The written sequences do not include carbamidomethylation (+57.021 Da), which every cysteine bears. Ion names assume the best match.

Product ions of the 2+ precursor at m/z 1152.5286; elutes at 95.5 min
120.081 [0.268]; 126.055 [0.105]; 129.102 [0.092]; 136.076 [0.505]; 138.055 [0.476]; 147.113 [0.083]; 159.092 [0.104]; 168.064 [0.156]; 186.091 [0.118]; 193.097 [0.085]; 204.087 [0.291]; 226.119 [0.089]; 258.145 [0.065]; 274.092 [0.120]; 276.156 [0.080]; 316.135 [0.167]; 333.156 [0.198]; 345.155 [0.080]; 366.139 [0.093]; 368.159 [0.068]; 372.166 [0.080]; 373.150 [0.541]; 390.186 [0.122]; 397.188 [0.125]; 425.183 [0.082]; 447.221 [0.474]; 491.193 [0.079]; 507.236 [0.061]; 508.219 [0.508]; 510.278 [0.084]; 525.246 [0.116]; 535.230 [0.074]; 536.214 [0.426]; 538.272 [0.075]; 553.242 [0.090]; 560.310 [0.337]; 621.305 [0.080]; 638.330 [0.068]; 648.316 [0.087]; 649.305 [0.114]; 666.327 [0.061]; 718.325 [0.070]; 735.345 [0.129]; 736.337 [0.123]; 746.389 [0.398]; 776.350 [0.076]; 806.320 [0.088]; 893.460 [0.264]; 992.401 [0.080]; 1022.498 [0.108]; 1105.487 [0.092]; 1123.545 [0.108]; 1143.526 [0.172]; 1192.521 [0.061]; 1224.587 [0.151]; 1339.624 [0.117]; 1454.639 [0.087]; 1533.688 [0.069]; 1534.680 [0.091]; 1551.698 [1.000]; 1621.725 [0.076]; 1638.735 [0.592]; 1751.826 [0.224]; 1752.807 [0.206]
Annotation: y1 = 147.113, y2 = 276.156, y4 = 447.221, y5 = 560.310, y6 = 746.389, y7 = 893.460, y8 = 1022.498, y9 = 1123.545, y10 = 1224.587, y11 = 1339.624, y12 = 1454.639, y13 = 1551.698, y13++ = 776.350, y14 = 1638.735, y15 = 1751.826, b3 = 333.156, b5 = 553.242, b6 = 666.327, y1-H2O = 129.102, y2-H2O = 258.145, y13-H2O = 1533.688, y13-NH3 = 1534.680, y14-NH3 = 1621.725, b3-NH3 = 316.135, b4-H2O = 372.166, b4-NH3 = 373.150, b5-H2O = 535.230, b5-NH3 = 536.214, b6-H2O = 648.316, b6-NH3 = 649.305, b7-H2O = 735.345, b7-NH3 = 736.337, a5 = 525.246, a6 = 638.330, p-H2O++ = 1143.526, int FGY = 368.159, int GFGY = 425.183, immonium F = 120.081, immonium Y = 136.076, immonium W = 159.092
Best match: QGFGYLSPDDTTEFWLGNEK
Estimated confidence: secure, 99%
Modifications: none
Mass error: +1.9 ppm
Share of listed intensity explained: 70%
Backbone bonds with an ion: 15 of 19
Precursor neutral mass: 2303.043 Da
Order not fixed by the main ion series: Q1-F3, G4-Y5, G17-N18

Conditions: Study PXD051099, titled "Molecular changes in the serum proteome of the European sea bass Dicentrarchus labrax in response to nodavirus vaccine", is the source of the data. Sample species: Dicentrarchus labrax. Recorded for this sample: material: blood serum. The sample was digested using trypsin. What were the spectra measured on? Orbitrap Exploris 480.